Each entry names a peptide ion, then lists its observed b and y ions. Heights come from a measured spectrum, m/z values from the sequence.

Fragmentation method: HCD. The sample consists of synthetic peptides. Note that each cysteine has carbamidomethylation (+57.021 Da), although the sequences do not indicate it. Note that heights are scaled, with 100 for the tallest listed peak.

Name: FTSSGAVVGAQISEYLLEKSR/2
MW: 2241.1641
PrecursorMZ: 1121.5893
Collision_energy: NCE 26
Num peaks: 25
175.119 14 y1
262.151 23 y2
390.246 29 y3
519.289 27 y4
551.246 24 b6
650.314 53 b7
745.457 17 y6
749.383 36 b8
796.936 4 y14^2
806.404 8 b9
846.470 16 y15^2
877.441 16 b10
908.520 20 y7
910.499 23 y17^2
954.015 17 y18^2
997.531 25 y19^2
1005.500 16 b11
1037.563 6 y8
1118.584 23 b12
1124.595 59 y9
1237.679 31 y10
1365.737 33 y11
1493.796 100 y13
1592.864 46 y14
1691.933 13 y15

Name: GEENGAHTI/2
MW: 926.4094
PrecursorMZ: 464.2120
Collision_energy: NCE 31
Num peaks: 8
132.102 11 y1
187.071 100 b2
233.150 17 y2
370.208 37 y3
441.246 11 y4
498.267 32 y5
612.310 38 y6
741.353 43 y7

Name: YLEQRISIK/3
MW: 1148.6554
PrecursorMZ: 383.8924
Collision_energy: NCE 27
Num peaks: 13
147.113 25 y1
260.197 4 y2
277.155 7 b2
308.711 1 y5^2
347.229 5 y3
372.740 23 y6^2
437.261 80 y7^2
460.313 1 y4
493.803 100 y8^2
616.414 3 y5
744.473 6 y6
873.515 4 y7
890.473 2 b7

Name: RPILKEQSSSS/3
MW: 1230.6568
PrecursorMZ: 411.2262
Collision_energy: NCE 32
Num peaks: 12
106.050 100 y1
193.082 25 y2
254.161 29 b2
367.245 58 b3
369.237 14 b6^2
433.266 14 b7^2
476.782 6 b8^2
480.329 94 b4
520.298 7 b9^2
608.424 21 b5
737.467 8 b6
865.525 8 b7

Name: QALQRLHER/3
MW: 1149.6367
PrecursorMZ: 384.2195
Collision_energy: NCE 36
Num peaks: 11
175.119 100 y1
221.114 12 y3^2
277.656 2 y4^2
304.162 33 y2
355.706 15 y5^2
419.736 48 y6^2
441.220 39 y3
476.278 47 y7^2
488.770 3 b8^2
511.796 24 y8^2
554.305 30 y4